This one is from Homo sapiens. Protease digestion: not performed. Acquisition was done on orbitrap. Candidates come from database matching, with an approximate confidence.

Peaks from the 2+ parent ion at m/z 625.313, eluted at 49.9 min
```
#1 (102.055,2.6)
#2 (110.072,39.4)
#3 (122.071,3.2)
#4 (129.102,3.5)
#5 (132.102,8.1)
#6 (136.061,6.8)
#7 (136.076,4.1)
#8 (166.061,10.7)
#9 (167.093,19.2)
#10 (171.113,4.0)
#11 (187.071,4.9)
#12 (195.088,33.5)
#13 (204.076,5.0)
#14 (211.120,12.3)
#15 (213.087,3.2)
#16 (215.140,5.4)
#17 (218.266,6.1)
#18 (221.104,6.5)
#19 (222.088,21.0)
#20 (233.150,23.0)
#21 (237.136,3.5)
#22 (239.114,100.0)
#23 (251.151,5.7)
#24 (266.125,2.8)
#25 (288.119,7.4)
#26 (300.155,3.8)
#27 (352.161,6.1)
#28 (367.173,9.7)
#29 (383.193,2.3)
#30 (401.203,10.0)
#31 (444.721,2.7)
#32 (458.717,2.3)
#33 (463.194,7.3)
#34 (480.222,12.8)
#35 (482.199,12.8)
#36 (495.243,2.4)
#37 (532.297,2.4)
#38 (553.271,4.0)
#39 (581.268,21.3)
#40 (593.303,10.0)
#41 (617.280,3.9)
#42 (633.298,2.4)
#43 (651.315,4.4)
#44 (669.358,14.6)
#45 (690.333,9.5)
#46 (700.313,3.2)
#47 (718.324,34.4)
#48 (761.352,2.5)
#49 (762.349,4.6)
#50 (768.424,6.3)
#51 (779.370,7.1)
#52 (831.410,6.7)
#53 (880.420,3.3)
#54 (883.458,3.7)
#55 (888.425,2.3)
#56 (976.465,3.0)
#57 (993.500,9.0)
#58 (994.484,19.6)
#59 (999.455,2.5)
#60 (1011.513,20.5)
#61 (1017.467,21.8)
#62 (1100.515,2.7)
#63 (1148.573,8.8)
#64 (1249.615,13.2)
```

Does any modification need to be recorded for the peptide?
No.

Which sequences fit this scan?
* THQDVHLGETL | 99%

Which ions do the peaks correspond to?
132.102 is y1, 233.150 is y2, 532.297 is y5, 669.358 is y6, 768.424 is y7, 883.458 is y8, 1011.513 is y9, 1148.573 is y10, 239.114 is b2, 367.173 is b3, 482.199 is b4, 581.268 is b5, 718.324 is b6, 831.410 is b7, 888.425 is b8, 444.721 is b8 2+, 1017.467 is b9, 215.140 is y2-H2O, 401.203 is y4-H2O, 993.500 is y9-H2O, 994.484 is y9-NH3, 221.104 is b2-H2O, 700.313 is b6-H2O, 999.455 is b9-H2O, 1100.515 is b10-H2O, 211.120 is a2, 553.271 is a5, 690.333 is a6, 1249.615 is prec, 171.113 is internal LG, 187.071 is internal GE, 237.136 is internal VH, 251.151 is internal HL, 266.125 is internal HQ, 288.119 is internal GET, 300.155 is internal LGE, 352.161 is internal DVH, 480.222 is internal HQDV, 102.055 is immonium E, 110.072 is immonium H